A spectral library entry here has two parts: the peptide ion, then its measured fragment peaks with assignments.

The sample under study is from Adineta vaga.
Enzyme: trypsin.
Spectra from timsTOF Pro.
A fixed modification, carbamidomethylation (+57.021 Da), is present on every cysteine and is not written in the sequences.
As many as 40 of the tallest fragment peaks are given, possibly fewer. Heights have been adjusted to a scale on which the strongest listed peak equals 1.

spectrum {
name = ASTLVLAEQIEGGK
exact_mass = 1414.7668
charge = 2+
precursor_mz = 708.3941
#mass,intensity,Ion
224.1019,0.07,
242.1134,0.17,b3-H2O
300.1287,0.06,
309.1918,0.04,
341.1841,0.08,
355.1967,0.20,b4-H2O
373.2099,0.26,b4
381.1774,0.05,
390.1996,0.18,y4
413.2177,0.12,
442.2338,0.08,int(LAEQ)
444.2806,0.07,a5
454.2687,0.07,b5-H2O
455.2671,0.07,
458.3007,0.05,
468.2822,0.05,
472.2782,0.32,b5
502.2607,0.05,
503.2804,0.14,y5
504.2742,0.04,
538.2856,0.05,
541.2955,0.05,
557.3278,0.09,
567.3511,0.10,b6-H2O
571.2739,0.07,
585.3620,0.09,b6
614.3112,0.08,y6-NH3
631.3445,0.15,y6
674.3857,0.05,
757.4386,0.04,
760.3875,0.48,y7
785.4388,0.05,b8
814.4039,0.04,y8-NH3
831.4200,0.78,y8
927.4921,0.08,y9-NH3
944.5045,1.00,y9
1003.5109,0.36,
1043.5726,0.46,y10
1061.5776,0.05,
1156.6584,0.14,y11
}
Conf.: 0.99

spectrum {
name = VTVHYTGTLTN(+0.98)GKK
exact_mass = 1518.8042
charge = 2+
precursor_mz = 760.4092
#mass,intensity,Ion
273.1342,0.14,
332.2293,0.49,y3
402.1863,0.13,
409.2601,0.29,
437.2495,0.43,b4
447.2560,0.22,y4
548.3005,0.20,y5
582.2925,0.12,b5-H2O
600.3126,0.39,b5
602.3129,0.20,y11-NH3++
610.8187,1.00,y11++
611.8426,0.13,
660.3560,0.15,y12++
661.3635,0.18,
661.3866,0.16,y6
661.8581,0.19,
687.8536,0.18,
696.3581,0.12,
710.8767,0.19,y13++
711.3773,0.26,y13++ isotope
711.8925,0.15,
738.4105,0.17,
742.3543,0.15,
751.4022,0.23,precursor-H2O++
751.9032,0.40,precursor-NH3++
753.3785,0.12,
819.4606,0.60,y8
859.4186,0.17,b8
860.4332,0.12,
866.3973,0.18,
874.9009,0.18,
889.4050,0.13,
920.5003,0.46,y9
921.5072,0.63,
975.4199,0.14,
1083.5505,0.15,
1083.5809,0.17,y10
1084.5680,0.25,
1188.5972,0.13,b11
1222.6265,0.13,
}
Conf.: 0.99

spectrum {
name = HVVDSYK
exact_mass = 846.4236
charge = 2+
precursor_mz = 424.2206
#mass,intensity,Ion
209.1323,0.22,
209.1401,0.18,a2
237.1362,1.00,b2
267.1403,0.10,
284.1243,0.10,
289.1897,0.11,
302.1280,0.11,
310.1795,0.32,y2
311.1875,0.09,
318.1959,0.25,b3-H2O
327.1798,0.11,
336.2035,0.38,b3
356.1822,0.13,
397.2097,0.29,y3
401.2067,0.25,int(VVDS)
419.1896,0.11,
433.2279,0.08,
447.1854,0.11,
451.2307,0.49,b4
452.2402,0.15,
453.2336,0.09,
465.2023,0.19,int(VDSY)
492.2567,0.09,
510.2696,0.49,a5
512.2330,0.51,y4
512.2686,0.11,
513.2285,0.09,
518.2629,0.08,
520.2541,0.42,b5-H2O
538.2610,0.74,b5
556.2549,0.11,
584.2484,0.16,
593.2879,0.13,y5-H2O
593.3079,0.13,
611.3055,0.90,y5
612.2862,0.08,
657.3173,0.09,
673.3304,0.25,
710.3724,0.31,y6
711.3930,0.09,
}
Conf.: 0.98